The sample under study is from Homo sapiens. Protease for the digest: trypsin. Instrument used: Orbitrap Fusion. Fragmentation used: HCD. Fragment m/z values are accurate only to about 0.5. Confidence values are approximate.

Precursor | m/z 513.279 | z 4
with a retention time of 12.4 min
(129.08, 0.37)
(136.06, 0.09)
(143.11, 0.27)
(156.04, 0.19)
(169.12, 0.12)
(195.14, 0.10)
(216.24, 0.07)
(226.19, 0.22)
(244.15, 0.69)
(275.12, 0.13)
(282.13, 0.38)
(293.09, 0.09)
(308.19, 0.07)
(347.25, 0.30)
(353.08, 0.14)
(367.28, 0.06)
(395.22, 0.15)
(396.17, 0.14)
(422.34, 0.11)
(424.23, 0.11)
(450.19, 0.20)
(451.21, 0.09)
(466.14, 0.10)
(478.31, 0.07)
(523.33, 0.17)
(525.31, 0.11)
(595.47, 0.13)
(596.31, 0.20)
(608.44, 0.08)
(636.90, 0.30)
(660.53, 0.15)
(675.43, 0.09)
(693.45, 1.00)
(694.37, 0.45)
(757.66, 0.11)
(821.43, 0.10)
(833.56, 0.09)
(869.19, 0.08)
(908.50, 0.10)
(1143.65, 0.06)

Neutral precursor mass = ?
Mass (neutral) 2049.087 Da, computed as (m/z − 1.00728) × 4.

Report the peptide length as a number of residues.
21 amino acid residues.

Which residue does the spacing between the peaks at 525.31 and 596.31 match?
The observed gap, 71.00, agrees with the residue mass of alanine (A), 71.04.

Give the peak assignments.
y2+ = 244.15, y5+ = 525.31, y6+ = 596.31, y7++ = 347.25, y8+ = 821.43, y9+ = 908.50, y10++ = 523.33, y12++ = 595.47, y15++ = 757.66, y20+++ = 660.53, b2+ = 143.11, b5+ = 424.23, y1-H2O+ = 129.08, y2-H2O+ = 226.19, y7-H2O+ = 675.43, a9+ = 833.56, y7+ or y14++ = 693.45

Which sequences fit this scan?
1. AASGHLKPVSGHSKPASGHPK: very high

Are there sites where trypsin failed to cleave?
None present.

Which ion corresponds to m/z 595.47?
The ion y12++ gives the peak at m/z 595.47; it corresponds to the last 12 residues (SGHSKPASGHPK), charge 2+.

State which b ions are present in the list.
b2 and b5.